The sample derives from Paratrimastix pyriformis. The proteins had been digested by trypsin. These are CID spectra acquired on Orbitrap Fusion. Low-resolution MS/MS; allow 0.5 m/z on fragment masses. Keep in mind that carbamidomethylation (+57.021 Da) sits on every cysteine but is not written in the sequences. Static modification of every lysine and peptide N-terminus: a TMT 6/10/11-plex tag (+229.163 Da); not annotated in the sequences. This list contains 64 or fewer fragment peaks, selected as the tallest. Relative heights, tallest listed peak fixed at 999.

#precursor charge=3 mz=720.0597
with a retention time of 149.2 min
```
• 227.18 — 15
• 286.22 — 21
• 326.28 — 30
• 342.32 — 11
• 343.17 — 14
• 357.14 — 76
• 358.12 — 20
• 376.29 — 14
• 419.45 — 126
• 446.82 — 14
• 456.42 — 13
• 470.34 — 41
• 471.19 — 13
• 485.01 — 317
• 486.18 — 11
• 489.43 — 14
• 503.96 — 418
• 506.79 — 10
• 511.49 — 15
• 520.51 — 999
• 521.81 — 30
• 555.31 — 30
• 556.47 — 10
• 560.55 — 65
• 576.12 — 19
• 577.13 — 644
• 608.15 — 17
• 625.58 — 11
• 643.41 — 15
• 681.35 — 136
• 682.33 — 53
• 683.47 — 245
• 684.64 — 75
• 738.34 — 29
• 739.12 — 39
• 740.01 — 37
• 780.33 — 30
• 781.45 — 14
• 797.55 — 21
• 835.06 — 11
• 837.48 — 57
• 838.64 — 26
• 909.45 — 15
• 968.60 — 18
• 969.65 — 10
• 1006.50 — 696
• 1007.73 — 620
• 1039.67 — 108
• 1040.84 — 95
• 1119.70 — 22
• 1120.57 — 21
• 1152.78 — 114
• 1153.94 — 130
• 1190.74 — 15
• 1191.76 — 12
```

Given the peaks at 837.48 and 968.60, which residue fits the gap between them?
The gap is 131.12, which matches methionine (M), residue mass 131.04.

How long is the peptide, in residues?
The peptide is 17 residues long.

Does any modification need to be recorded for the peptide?
No, none to report.

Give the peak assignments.
681.35  y5
780.33  y6 +V
1006.50  y8 +PE
503.96  y8++
1119.70  y9 +L
560.55  y9++
738.34  y13++
555.31  b3 +LLV
683.47  b4 +Q
837.48  b6 +PG
419.45  b6++
968.60  b7 +M
485.01  b7++
1039.67  b8 +A
520.51  b8++
1152.78  b9 +L
577.13  b9++
556.47  b3 M+1
682.33  y5 M+1
684.64  b4 M+1
781.45  y6 M+1
838.64  b6 M+1
969.65  b7 M+1

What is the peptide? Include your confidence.
LLVQPGMALPEVPYMDR
Conf.: confident, 99%
Also possible: none in contention